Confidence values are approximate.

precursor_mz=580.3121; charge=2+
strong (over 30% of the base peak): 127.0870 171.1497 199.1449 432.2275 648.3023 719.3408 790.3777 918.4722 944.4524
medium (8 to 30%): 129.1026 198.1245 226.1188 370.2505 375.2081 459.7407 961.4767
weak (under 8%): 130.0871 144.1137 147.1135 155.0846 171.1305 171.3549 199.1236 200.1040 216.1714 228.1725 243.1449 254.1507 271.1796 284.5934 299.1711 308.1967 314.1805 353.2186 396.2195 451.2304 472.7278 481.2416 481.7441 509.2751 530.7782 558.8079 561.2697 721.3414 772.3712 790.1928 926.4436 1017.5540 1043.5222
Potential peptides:
1. VVK(+43.01)AASEGPMK	90%
Formula: C49H86N14O16S | Precursor error: +2.5 ppm | Bonds covered: 9 of 10 | Neutral mass: 1158.610 Da | Residues the ladder does not order: P9-M10
Interpreted peaks: y1 at 147.1135; y3 at 375.2081; y4 at 432.2275; y5 at 561.2697; y6 at 648.3023; y7 at 719.3408; y8 at 790.3777; y9 at 961.4767; y9²⁺ at 481.2416; y10²⁺ at 530.7782; b2 at 199.1449; b3 at 370.2505; y1-H2O at 129.1026; y1-NH3 at 130.0871; y8-H2O at 772.3712; y9-NH3 at 944.4524; y9-NH3²⁺ at 472.7278; y10-NH3 at 1043.5222; b3-NH3 at 353.2186; a2 at 171.1497; int K(+43.01)A at 243.1449; int VK(+43.01) at 271.1796; int K(+43.01)AA at 314.1805; y9²⁺ 13C at 481.7441

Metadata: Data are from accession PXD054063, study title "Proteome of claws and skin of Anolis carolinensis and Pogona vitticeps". Species in the dataset: Anolis carolinensis and Pogona vitticeps. Conditions of this sample: material: back skin. Digest: trypsin. Spectra were recorded on Orbitrap Exploris 480 using HCD fragmentation.